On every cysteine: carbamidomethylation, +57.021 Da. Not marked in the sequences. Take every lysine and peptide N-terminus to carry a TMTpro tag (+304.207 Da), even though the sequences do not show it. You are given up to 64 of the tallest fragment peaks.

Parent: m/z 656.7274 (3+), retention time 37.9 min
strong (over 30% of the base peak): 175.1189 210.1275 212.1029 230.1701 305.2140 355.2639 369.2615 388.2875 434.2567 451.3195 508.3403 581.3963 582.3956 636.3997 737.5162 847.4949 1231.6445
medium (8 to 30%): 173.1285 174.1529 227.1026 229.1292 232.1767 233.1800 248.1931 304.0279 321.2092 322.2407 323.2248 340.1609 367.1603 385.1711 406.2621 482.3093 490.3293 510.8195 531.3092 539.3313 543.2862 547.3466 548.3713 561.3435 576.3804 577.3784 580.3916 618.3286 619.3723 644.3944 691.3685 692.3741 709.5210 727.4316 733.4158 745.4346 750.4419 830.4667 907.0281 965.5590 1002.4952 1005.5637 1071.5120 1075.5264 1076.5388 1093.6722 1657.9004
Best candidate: KPEGTPNQGK (0.99)
PTMs: only the fixed ones; Formula: C68[13C]21H149N17[15N]6O25; Backbone bonds with an ion: 8 of 9; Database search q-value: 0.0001; Order taken from the database: P2-E3
Peak annotations: y1 (451.32), y2 (508.34), y3 (636.40), y4 (750.44), y5 (847.49), y7 (1005.56), b1 (737.52), b1^2+ (369.26), b3^2+ (482.31), b4^2+ (510.82), b5^2+ (561.34), y2-H2O (490.33), y3-NH3 (619.37), y4-NH3 (733.42), y5-NH3 (830.47), a1 (709.52), PNQ internal (340.16), PEGT internal (385.17), whole tag (305.21)

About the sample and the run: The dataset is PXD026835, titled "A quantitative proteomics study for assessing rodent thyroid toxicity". The sample was taken from Rattus norvegicus. Sample details: strain: Wistar (RjHan:WI), male; material: liver; fraction: 2. Proteins were digested with trypsin. Peptides were fragmented with HCD and the spectra were recorded on Q Exactive HF.